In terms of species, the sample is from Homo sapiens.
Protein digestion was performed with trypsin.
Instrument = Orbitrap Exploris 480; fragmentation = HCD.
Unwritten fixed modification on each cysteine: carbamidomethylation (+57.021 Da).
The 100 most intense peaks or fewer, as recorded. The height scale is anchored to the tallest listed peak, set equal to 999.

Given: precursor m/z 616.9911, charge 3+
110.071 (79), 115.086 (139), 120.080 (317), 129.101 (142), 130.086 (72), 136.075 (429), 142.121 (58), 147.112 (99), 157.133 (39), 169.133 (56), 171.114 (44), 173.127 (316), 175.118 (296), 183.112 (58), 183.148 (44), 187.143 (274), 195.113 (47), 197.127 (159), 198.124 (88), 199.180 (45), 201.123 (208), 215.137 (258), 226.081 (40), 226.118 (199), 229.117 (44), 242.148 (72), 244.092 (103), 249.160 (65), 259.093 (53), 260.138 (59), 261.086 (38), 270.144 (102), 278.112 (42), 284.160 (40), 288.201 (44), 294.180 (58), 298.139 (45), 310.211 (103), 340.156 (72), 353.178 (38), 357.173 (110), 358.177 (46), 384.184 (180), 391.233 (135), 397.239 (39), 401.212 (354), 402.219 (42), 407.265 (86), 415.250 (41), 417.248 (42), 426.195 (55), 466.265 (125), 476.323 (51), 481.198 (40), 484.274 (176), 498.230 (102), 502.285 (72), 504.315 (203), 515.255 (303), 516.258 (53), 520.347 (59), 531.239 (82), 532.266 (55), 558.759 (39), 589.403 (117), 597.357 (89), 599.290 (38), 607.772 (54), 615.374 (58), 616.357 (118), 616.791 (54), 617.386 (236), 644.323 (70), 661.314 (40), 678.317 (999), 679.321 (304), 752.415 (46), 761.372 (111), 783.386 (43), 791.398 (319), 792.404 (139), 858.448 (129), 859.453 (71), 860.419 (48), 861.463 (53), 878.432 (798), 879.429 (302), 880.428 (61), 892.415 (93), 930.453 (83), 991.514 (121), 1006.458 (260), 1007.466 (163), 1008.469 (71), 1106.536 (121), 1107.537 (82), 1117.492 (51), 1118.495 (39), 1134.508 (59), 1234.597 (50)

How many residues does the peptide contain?
Residue count: 16.

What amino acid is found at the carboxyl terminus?
Arginine (R).

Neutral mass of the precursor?
1847.951 Da [(m/z − 1.00728) × 3].

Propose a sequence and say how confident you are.
1. ITISSLQDLSIYNPER, 0.99

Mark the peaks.
y5 = 678.32, y7 = 878.43, imm(Y) = 136.08, y3 = 401.21, y6 = 791.40, int(IS-CO) = 173.13, y5 isotope = 679.32, y4 = 515.26, y7 isotope = 879.43, y1 = 175.12, a2 = 187.14, b2 = 215.14, int(IS) = 201.12, y3-NH3 = 384.18, b5-H2O = 484.27, b2-H2O = 197.13, y6 isotope = 792.40, b8 = 858.45, y8 = 991.51, y9 = 1106.54, y13²⁺ = 761.37, int(LQD) = 357.17, b3-H2O = 310.21, int(QD) = 244.09, y4-NH3 = 498.23, b6-H2O = 597.36, y9 isotope = 1107.54, b5 = 502.29, int(LQ) = 242.15, b8 isotope = 859.45, y7 2nd isotope = 880.43, int(IS-H2O) = 183.11, b6 = 615.37, y4 isotope = 516.26, y10 = 1234.60, y7-H2O = 860.42, int(LQD) isotope = 358.18, int(DL) = 229.12, int(YN) = 278.11, y3 isotope = 402.22, b4 = 415.25, b4-H2O = 397.24

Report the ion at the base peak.
The peak at m/z 678.317 is assigned to y5, which represents the last 5 residues (YNPER), charge 1+.

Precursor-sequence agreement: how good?
Calculated m/z 616.9949 implies an error of -6.2 ppm.